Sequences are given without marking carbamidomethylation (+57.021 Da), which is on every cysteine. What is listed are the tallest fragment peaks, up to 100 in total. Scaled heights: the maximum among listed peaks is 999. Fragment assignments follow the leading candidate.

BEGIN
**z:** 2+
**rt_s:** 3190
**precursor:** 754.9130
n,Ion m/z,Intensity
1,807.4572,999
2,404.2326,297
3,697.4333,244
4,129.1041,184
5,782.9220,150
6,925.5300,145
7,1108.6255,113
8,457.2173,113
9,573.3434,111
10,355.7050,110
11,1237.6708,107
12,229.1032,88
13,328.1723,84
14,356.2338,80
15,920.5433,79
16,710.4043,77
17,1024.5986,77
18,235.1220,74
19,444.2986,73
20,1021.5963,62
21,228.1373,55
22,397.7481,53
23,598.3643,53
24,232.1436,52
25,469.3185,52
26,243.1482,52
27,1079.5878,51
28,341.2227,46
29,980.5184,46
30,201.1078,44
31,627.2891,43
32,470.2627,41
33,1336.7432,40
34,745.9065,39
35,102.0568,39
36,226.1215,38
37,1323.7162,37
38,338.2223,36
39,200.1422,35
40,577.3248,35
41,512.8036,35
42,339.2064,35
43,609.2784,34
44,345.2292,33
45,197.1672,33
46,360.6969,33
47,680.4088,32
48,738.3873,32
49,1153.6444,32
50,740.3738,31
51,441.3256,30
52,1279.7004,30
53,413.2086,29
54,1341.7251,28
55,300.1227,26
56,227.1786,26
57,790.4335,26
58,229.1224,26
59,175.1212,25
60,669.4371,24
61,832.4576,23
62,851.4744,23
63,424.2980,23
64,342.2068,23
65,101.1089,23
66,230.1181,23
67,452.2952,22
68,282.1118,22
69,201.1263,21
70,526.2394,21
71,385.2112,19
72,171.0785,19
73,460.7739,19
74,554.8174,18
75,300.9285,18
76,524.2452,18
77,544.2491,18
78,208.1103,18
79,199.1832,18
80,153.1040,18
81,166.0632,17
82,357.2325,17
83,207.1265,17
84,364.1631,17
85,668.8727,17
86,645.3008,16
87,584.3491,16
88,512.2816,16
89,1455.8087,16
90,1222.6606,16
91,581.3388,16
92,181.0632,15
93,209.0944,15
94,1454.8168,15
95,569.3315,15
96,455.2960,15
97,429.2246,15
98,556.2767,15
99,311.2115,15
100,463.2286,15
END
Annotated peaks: y(2) at 232.1436, y(9) at 1079.5878, y(8) at 980.5184, prec-18^2 at 745.9065, imm E at 102.0568, y(6) at 738.3873, y(11) at 1279.7004, b(4)-17 at 413.2086, b(3)-17 at 300.1227, y(1) at 175.1212, y(7) at 851.4744, b(2) at 230.1181, b(5)-17 at 512.2816
First choice: QTSIVELTIYEGR
Reliability: 90%
Mods: none
Elemental formula: C66H109N17O23
Monoisotopic mass: 1507.7882 Da
Matched intensity: 8%
Residues whose order the peaks leave open: Q1-T2, S3-I4, T8-E11

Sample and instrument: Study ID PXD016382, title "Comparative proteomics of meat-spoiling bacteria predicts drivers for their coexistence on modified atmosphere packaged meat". Experimental condition: material: bacterial cells; medium: meat simulation medium; time: exponential growth phase. The proteins underwent trypsin digestion. Spectra were recorded on Q Exactive HF-X using HCD fragmentation.